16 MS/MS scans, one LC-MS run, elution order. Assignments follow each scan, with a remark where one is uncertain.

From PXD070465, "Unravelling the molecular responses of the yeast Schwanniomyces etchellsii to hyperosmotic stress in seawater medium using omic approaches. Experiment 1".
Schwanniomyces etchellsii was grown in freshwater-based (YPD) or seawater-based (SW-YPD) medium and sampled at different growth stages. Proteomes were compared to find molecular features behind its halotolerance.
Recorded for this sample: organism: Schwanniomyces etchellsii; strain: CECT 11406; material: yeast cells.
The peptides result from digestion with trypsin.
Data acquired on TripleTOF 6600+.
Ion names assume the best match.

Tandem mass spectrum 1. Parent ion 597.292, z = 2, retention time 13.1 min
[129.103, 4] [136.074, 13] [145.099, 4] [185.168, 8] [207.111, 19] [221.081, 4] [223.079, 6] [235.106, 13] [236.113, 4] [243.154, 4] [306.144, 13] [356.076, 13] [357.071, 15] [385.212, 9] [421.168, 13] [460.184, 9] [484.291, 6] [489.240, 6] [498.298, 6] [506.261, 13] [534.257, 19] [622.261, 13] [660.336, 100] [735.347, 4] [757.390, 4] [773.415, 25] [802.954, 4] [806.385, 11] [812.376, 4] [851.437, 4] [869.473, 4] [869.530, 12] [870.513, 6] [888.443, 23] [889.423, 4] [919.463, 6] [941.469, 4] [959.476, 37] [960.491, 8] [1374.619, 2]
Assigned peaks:
y6 660.336
y7 +L 773.415
y8 +D 888.443
y9 +A 959.476
b2 +AY 235.106
b3 +A 306.144
b4 +D 421.168
b5 +L 534.257
y9-H2O 941.469
a2 207.111
a5 506.261
Y immonium 136.074
First choice: AYADLPSTAER
Match confidence: good
Mods: none; Intensity explained: 62%; Bonds covered: 4 of 10; Order not fixed by the main ion series: A1-Y2, P6-R11

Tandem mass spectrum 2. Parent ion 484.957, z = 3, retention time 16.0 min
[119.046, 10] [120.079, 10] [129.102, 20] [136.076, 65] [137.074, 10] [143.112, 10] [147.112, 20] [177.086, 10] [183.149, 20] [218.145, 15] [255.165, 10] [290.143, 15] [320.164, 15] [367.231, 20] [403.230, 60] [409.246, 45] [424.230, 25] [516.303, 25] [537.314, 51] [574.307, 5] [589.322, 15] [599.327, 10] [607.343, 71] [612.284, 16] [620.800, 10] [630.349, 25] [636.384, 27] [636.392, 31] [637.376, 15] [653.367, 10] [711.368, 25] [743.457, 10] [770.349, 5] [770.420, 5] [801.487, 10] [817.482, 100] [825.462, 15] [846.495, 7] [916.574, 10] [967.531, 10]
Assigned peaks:
y1 +K 147.112
y5 607.343
y7 +PL 817.482
y7^2 409.246
b4 424.230
b5 +L 537.314
b6 +V 636.384
y1-H2O 129.102
Y immonium 136.076
First choice: KGTHLVPLPYTVK
Match confidence: good
Mods: none; Intensity explained: 48%; Bonds covered: 5 of 12; Order not fixed by the main ion series: K1-H4, P7-L8, P9-V12

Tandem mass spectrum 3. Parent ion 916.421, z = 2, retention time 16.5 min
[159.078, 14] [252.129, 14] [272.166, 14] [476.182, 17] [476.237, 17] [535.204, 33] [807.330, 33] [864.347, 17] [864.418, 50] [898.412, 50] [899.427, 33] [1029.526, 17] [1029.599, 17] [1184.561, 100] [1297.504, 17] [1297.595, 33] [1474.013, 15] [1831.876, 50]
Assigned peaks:
y8 898.412
y11 +GTQ 1184.561
b5 535.204
a2 159.078
First choice: ADFSNLGTQSESTPSYK
Match confidence: tentative

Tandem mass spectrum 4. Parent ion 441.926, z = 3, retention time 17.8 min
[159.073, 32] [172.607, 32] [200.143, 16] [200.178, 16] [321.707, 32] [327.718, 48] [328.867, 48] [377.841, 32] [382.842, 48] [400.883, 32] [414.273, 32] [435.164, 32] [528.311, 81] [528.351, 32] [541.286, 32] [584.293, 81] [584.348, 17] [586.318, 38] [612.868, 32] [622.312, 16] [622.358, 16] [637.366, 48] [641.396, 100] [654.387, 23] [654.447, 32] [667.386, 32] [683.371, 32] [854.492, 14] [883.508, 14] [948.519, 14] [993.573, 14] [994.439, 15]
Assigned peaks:
y4 414.273
y5 +N 528.311
y6 +I 641.396
b6 683.371
First choice: IINENVINPVAK
Match confidence: good
Mods: none; Intensity explained: 23%; Bonds covered: 3 of 11; Order not fixed by the main ion series: I1-V6, P9-K12

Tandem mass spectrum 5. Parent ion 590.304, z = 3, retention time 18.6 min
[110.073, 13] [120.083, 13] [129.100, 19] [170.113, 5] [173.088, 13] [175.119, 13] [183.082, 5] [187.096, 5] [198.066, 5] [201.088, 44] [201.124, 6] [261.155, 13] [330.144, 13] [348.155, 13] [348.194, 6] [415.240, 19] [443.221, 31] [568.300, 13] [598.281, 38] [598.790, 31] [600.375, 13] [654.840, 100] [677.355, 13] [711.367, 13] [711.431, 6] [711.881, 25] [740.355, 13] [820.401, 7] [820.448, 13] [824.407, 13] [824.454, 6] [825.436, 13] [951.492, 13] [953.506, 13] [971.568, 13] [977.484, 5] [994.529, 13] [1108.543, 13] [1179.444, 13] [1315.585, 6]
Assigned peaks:
y1 +R 175.119
y4 +HQQ 568.300
y9 1108.543
y11^2 +IS 654.840
y12^2 +I 711.367
b2 +EA 201.088
b3 +F 348.155
y8-NH3 977.484
b3-H2O 330.144
b4-H2O 443.221
internal IS 201.124
H immonium 110.073
F immonium 120.083
First choice: EAFIISNPSLEHQQR
Match confidence: good
Mods: none; Intensity explained: 45%; Bonds covered: 6 of 14; Order not fixed by the main ion series: E1-A2, I5-S6, N7-E11, H12-Q14

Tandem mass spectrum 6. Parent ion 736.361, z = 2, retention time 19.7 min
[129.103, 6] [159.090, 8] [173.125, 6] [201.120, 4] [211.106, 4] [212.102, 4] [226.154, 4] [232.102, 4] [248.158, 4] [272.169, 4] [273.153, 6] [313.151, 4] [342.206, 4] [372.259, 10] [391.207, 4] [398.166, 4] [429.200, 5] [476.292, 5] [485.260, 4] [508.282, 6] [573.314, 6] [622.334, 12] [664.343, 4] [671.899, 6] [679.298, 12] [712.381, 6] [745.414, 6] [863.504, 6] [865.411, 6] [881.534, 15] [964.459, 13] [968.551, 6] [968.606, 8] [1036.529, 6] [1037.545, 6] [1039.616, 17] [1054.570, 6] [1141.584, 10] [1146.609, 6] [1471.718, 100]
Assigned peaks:
y2 +TK 248.158
y4 +PY 508.282
y9 1054.570
y10 +S 1141.584
y11^2 +W 664.343
b9 964.459
y1-H2O 129.103
y9-H2O 1036.529
y9-NH3 1037.545
W immonium 159.090
First choice: SGWSGKFDVPYTK
Match confidence: good
Mods: none; Intensity explained: 19%; Bonds covered: 5 of 12; Order not fixed by the main ion series: S1-G2, G5-V9, P10-Y11, T12-K13

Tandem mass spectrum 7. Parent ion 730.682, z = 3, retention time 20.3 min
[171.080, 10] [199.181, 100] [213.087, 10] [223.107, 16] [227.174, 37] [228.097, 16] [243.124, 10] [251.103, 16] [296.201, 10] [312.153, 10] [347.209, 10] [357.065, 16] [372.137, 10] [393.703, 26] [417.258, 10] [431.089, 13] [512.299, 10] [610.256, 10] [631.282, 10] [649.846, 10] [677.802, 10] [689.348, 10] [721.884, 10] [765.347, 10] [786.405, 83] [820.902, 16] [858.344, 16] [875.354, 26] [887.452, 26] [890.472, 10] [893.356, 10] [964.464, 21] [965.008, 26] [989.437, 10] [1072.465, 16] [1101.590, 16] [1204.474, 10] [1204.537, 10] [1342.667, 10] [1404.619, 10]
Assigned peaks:
y6 689.348
y7 +P 786.405
y7^2 393.703
y8 +T 887.452
b9 893.356
b14 1404.619
b3-H2O 228.097
b9-H2O 875.354
internal PVD 312.153
First choice: GSTSGPDQYPVDVTPDNIATR
Match confidence: good
Mods: none; Intensity explained: 30%; Bonds covered: 4 of 20; Order not fixed by the main ion series: G1-Y9, P10-V13, D16-R21

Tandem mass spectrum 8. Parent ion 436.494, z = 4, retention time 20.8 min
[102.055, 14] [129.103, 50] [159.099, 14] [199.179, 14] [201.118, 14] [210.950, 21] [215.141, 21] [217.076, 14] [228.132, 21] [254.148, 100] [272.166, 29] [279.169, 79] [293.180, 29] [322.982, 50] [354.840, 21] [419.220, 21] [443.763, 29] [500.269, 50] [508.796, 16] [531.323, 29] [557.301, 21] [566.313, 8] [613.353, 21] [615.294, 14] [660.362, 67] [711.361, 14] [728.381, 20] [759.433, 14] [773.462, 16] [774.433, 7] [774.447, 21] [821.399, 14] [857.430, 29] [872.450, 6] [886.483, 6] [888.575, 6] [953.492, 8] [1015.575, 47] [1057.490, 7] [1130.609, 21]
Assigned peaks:
y5 531.323
y6 +E 660.362
y7 +I 773.462
y8^2 +L 443.763
y9 +E 1015.575
y10 +D 1130.609
b4 500.269
b5 +L 613.353
b6 +D 728.381
b7 +E 857.430
y1-H2O 129.103
y10-NH3^2 557.301
b6-NH3 711.361
b8-NH3 953.492
E immonium 102.055
First choice: LKEELDELIEAGQKK
Match confidence: firm
Mods: none; Intensity explained: 43%; Bonds covered: 7 of 14; Order not fixed by the main ion series: L1-E4, A11-K15

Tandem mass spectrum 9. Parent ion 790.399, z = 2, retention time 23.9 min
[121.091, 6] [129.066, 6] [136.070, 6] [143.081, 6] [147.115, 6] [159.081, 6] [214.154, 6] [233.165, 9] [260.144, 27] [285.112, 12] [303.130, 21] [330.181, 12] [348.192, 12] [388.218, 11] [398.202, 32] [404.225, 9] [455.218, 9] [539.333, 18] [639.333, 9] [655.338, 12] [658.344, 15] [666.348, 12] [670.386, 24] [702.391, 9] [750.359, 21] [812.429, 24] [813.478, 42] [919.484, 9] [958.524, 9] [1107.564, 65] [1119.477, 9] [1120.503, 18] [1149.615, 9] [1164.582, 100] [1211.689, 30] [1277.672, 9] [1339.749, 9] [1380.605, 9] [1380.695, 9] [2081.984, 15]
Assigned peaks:
y4 404.225
y7 +SMQ 750.359
y10 +PFI 1107.564
y11 +G 1164.582
y12 +I 1277.672
y12^2 639.333
b4 303.130
b5-H2O 398.202
b9-H2O 812.429
internal GA 129.066
internal FIS-H2O 330.181
internal FIS 348.192
First choice: SGGTIGPFISMQTGAR
Match confidence: good
Mods: none; Intensity explained: 47%; Bonds covered: 5 of 15; Order not fixed by the main ion series: S1-T4, P7-I9, S10-Q12, T13-R16

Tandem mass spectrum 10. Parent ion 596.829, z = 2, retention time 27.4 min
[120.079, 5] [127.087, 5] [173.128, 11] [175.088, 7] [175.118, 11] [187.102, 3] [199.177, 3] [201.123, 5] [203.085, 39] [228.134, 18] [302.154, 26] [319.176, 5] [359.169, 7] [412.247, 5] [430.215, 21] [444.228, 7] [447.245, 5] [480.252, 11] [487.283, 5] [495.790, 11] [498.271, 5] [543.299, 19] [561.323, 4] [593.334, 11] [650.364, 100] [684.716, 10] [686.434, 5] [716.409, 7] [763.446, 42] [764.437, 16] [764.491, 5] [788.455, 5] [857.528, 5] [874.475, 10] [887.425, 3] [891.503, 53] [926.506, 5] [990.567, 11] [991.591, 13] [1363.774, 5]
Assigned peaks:
y1 +R 175.118
y4 +SAF 480.252
y5 +L 593.334
y6 +G 650.364
y7 +L 763.446
y8 +Q 891.503
y9 +V 990.567
y9^2 495.790
b2 +AM 203.085
b3 +V 302.154
b4 +Q 430.215
b5 +L 543.299
y8-NH3 874.475
y9-NH3^2 487.283
a2 175.088
internal LS-CO 173.128
internal LS 201.123
internal VQ 228.134
F immonium 120.079
First choice: AMVQLGLSAFR
Match confidence: firm
Mods: none; Intensity explained: 77%; Bonds covered: 7 of 10; Order not fixed by the main ion series: A1-M2, S8-F10

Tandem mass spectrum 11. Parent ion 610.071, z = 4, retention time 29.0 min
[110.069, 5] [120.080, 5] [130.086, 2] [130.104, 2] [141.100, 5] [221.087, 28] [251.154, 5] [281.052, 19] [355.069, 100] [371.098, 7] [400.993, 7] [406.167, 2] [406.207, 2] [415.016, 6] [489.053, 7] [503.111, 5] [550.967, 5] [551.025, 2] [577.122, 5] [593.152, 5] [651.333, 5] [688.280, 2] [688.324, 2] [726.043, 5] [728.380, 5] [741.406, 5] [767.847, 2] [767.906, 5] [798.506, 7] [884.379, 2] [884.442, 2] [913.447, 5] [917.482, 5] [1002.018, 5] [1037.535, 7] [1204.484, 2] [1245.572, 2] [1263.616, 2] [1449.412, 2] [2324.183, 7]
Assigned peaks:
y6 741.406
y10 1263.616
y17^2 1002.018
y18^2 +A 1037.535
y20 +HI 2324.183
b2 +IH 251.154
y1-NH3 130.086
H immonium 110.069
First choice: IHIAGLVVAHYTEEYSHWLAK
Match confidence: good
Mods: none; Intensity explained: 12%; Bonds covered: 6 of 20; Order not fixed by the main ion series: G5-Y11, T12-Y15, S16-K21

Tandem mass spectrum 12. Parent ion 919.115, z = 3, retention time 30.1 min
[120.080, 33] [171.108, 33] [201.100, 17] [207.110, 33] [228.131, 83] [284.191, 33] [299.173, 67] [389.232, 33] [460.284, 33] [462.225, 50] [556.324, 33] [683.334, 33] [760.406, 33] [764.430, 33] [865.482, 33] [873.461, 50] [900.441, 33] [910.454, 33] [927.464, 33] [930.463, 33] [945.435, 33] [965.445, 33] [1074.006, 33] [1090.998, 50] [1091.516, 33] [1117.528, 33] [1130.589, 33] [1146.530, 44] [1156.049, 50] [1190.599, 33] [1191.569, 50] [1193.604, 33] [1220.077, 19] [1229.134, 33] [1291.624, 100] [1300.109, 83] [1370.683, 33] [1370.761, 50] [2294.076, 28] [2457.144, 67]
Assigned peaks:
y3 +IEK 389.232
y4 +A 460.284
y6 +WN 760.406
y7 +L 873.461
y11 1291.624
y19^2 1090.998
y20 +L 2294.076
y21 +Y 2457.144
y23^2 +AA 1300.109
b3 +GVA 228.131
b4 +A 299.173
b5 +Y 462.225
b20^2 1091.516
y21-H2O^2 1220.077
F immonium 120.080
First choice: GVAAYLNNNKFSNATSDDLWNAIEK
Match confidence: good
Mods: none; Intensity explained: 47%; Bonds covered: 11 of 24; Order not fixed by the main ion series: G1-V2, N7-A14, T15-D18, I23-K25

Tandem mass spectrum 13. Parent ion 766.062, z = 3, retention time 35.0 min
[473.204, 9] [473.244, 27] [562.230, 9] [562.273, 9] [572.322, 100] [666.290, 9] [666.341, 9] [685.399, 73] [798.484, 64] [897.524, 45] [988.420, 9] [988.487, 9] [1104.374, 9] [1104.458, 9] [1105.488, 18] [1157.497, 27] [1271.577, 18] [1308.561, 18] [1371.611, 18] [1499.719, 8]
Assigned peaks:
y4 473.244
y5 +V 572.322
y6 +L 685.399
y7 +L 798.484
b5 666.341
b9 1157.497
First choice: FFTNRDFDNLEVLLVSNPR
Match confidence: good
Mods: none; Intensity explained: 60%; Bonds covered: 6 of 18; Order not fixed by the main ion series: F1-R5, D6-N9, L10-V12, S16-R19

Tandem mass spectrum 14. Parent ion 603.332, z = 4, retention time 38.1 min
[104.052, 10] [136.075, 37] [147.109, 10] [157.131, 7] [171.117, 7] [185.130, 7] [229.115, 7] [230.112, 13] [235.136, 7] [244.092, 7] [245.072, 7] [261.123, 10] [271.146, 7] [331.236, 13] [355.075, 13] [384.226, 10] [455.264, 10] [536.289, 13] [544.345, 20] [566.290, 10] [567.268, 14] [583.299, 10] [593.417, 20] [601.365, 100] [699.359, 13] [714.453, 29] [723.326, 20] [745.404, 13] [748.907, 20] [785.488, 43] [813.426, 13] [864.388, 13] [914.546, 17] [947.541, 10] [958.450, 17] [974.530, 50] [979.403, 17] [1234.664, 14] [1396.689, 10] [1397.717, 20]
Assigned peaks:
y3 +LAK 331.236
y5 +NV 544.345
y6 +G 601.365
y7 +L 714.453
y8 +A 785.488
y9 +E 914.546
b2 +TQ 230.112
b8 974.530
b9^2 +P 536.289
b10 +Y 1234.664
b11 +Y 1397.717
b11^2 699.359
b12^2 +V 748.907
b13^2 +E 813.426
internal AL 185.130
internal QD 244.092
internal PY 261.123
internal LGNV 384.226
Y immonium 136.075
First choice: TQFLKQDLPYYVEALGNVLAK
Match confidence: firm
Mods: none; Intensity explained: 66%; Bonds covered: 11 of 20; Order not fixed by the main ion series: T1-Q2, F3-L8, N17-V18, L19-K21

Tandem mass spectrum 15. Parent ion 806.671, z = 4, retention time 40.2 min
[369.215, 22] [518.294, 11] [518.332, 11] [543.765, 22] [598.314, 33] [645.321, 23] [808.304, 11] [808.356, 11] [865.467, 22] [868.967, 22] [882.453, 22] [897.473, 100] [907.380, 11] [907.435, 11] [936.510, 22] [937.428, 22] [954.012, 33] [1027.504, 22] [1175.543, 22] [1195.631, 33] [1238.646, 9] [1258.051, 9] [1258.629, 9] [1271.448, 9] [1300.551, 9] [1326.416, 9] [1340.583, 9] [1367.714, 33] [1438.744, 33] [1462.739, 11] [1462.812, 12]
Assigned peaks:
y8 865.467
y9 +A 936.510
y12 +STA 1195.631
y12^2 598.314
y14 +TA 1367.714
y15 +A 1438.744
y19^2 868.967
y20^2 +G 897.473
y21^2 +L 954.012
internal PSAI 369.215
First choice: NSSAFPSAITGAAAALGAGVAATASTAAAYGAIDKK
Match confidence: tentative

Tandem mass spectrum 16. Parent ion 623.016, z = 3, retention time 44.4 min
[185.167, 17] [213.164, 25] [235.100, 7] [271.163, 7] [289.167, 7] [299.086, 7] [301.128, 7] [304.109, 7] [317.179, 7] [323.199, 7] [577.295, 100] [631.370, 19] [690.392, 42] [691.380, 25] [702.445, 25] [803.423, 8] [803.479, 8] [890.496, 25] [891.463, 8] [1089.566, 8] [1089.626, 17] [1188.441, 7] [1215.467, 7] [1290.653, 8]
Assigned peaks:
y5 577.295
y6 +I 690.392
y7 +L 803.479
y8 +S 890.496
y10 +AQ 1089.626
b2 +LV 213.164
a2 185.167
First choice: LVFSFALAQSLIPAFDK
Match confidence: good
Mods: none; Intensity explained: 57%; Bonds covered: 6 of 16; Order not fixed by the main ion series: L1-V2, F3-L7, A8-Q9, P13-K17